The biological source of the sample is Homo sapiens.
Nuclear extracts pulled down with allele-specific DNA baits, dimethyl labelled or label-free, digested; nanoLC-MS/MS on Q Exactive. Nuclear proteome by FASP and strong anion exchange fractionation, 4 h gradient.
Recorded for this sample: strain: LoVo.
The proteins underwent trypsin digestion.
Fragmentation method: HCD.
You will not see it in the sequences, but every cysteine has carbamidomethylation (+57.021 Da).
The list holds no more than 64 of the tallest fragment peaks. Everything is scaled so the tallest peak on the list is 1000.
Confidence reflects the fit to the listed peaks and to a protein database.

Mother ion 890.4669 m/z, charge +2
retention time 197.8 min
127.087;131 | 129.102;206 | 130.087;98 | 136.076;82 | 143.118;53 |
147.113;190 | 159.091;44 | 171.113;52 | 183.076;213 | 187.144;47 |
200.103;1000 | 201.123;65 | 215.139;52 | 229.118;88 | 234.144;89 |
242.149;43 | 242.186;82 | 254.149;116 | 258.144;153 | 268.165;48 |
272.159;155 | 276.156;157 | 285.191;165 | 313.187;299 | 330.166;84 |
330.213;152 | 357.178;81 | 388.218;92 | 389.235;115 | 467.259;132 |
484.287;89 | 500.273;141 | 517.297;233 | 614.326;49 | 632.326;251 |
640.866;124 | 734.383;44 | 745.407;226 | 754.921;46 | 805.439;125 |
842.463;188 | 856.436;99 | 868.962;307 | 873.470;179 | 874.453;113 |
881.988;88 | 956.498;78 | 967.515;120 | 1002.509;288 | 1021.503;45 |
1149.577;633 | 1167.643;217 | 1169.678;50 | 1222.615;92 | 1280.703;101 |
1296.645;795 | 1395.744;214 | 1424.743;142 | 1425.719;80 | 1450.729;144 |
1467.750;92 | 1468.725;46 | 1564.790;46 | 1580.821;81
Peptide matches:
1. AQLK(carb)FFEQLDQIEK (near certain, 99%)
Share of listed intensity explained: 64%
Cleavages seen: 12 of 13
From protein: Transcription initiation factor TFIID subunit 4 (TAF4, O00268)
Taxon: Homo sapiens
Stretches of unproven order: A1-Q2
Explained peaks:
- y1-H2O, 129.102
- y1-NH3, 130.087
- y1, 147.113
- b2-NH3, 183.076
- b2, 200.103
- int LD-CO, 201.123
- int LD, 229.118
- int QL, 242.149
- y2-H2O, 258.144
- y2, 276.156
- a3, 285.191
- b3, 313.187
- int QLD, 357.178
- y3, 389.235
- b4-NH3, 467.259
- b4, 484.287
- y4-NH3, 500.273
- y4, 517.297
- b5-NH3, 614.326
- y5, 632.326
- y11²⁺, 734.383
- y6, 745.407
- y7-NH3, 856.436
- y7, 873.470
- y8, 1002.509
- y9, 1149.577
- y10, 1296.645
- y11-NH3, 1450.729
- y11, 1467.750
- y12, 1580.821